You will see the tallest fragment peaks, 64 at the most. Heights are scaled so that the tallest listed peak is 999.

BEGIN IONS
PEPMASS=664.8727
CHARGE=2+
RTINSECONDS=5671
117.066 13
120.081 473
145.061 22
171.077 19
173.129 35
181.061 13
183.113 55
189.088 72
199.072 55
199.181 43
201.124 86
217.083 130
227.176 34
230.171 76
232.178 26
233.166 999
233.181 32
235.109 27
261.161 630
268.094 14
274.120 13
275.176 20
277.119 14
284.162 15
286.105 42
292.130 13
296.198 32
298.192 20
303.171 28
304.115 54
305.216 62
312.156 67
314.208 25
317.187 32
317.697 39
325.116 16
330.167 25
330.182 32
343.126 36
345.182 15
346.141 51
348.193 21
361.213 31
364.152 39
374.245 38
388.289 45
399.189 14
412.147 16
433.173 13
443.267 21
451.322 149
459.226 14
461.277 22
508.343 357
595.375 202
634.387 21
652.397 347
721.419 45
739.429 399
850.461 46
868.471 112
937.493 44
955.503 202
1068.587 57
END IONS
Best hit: FLLSESGSGK(+304.21)
Confidence: firm, 99%
PTMs: a TMTpro tag on K10
Elemental formula: C53[13C]7H98N12[15N]2O19
Intensity explained: 88%
Bond coverage: 8 of 9
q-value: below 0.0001
Protein: Hexokinase-1 (Hk1, P17710)
Residues: 498-507
Observed mass: 1327.731 Da
Order not shown by the fragments: F1-L2
Annotated peaks:
451.322	y1
508.343	y2
595.375	y3
652.397	y4
739.429	y5
868.471	y6
955.503	y7
1068.587	y8
261.161	b2
374.245	b3
461.277	b4
634.387	y4-18
721.419	y5-18
361.213	y5-18(2+)
850.461	y6-18
937.493	y7-18
443.267	b4-18
233.166	a2
117.066	int SG-28
145.061	int SG
173.129	int LS-28
183.113	int LS-18
189.088	int SE-28
199.072	int SE-18
199.181	int LL-28
201.124	int LS
217.083	int SE
227.176	int LL
286.105	int SES-18
296.198	int LLS-18
304.115	int SES
312.156	int LSE-18
314.208	int LLS
330.167	int LSE
120.081	imm. F
305.216	intact tag

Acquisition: The sample material stems from Mus musculus. Sample details: strain: Ts65Dn x B6C3F1 offspring; material: cerebral cortex synaptic fraction; extract: Triton-insoluble synaptic fraction. The digest was prepared with trypsin. Instrument = Orbitrap Fusion.